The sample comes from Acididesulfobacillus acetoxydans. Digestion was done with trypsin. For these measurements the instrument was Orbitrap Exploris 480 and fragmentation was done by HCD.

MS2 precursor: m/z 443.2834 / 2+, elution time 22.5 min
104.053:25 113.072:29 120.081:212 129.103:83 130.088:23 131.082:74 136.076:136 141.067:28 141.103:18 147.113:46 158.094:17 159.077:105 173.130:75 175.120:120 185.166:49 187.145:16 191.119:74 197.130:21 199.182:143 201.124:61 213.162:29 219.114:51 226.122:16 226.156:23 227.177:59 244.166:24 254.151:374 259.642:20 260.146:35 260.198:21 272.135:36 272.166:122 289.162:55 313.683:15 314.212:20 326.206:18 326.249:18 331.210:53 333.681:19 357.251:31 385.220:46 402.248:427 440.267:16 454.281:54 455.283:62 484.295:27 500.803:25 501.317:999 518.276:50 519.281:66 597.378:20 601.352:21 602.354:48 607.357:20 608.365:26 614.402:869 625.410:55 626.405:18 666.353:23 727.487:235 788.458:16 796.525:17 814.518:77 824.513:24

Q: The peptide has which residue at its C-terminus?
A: Arginine (R)

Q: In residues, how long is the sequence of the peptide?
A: 8 residues.

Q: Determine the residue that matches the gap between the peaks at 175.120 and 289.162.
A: A residue mass of 114.043, that of asparagine (N), matches the observed gap of 114.042.

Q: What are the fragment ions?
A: a2 = 131.082, b2-H2O = 141.067, y1-NH3 = 158.094, b2 = 159.077, SL-CO internal = 173.130, y1 = 175.120, LV-CO internal = 185.166, LL-CO internal = 199.182, SL internal = 201.124, LV internal = 213.162, LL internal = 227.177, a3 = 244.166, b3-H2O = 254.151, y2-NH3 = 272.135, y2 = 289.162, SLL internal = 314.212, y3-NH3 = 385.220, y3 = 402.248, y4-NH3 = 484.295, y4 = 501.317, y5-NH3 = 597.378, y5 = 614.402, y6 = 727.487, y7 = 814.518

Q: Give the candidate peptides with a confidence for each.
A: ASLLVLNR
Probability correct: 99%

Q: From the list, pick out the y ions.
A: y1, y2, y3, y4, y5, y6 and y7.

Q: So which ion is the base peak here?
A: The ion at m/z 501.317 is y4, corresponding to the last 4 residues (VLNR), charge 1+.